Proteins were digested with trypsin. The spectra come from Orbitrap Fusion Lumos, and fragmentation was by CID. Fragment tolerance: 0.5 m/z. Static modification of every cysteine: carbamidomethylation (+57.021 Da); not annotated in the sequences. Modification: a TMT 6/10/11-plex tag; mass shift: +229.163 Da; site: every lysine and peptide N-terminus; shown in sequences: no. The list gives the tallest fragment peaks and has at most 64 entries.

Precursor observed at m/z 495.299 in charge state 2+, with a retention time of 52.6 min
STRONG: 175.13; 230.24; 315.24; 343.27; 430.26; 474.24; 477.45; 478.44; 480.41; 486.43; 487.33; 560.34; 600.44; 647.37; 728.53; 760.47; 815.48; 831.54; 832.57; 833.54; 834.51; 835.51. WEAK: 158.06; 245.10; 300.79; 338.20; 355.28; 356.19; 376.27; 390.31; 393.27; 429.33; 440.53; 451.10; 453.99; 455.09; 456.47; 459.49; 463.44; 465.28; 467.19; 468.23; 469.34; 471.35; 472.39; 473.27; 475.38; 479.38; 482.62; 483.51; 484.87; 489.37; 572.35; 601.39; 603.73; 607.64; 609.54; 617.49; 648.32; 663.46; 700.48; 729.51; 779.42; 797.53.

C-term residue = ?
R = arginine.

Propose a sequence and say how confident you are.
LSGLQSR [confident, 98%]

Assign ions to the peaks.
486.43: precursor-H2O 2+; 728.53: b5; 600.44: b4; 647.37: y6; 343.27: b1; 815.48: b6; 487.33: b3; 560.34: y5; 175.13: y1; 315.24: a1; 430.26: b2; 245.10: y2-NH3; 601.39: b4 M+1; 158.06: y1-NH3; 648.32: y6 M+1; 390.31: y3; 797.53: b6-H2O; 700.48: a5; 729.51: b5 M+1

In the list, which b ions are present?
b1, b2, b3, b4, b5 and b6.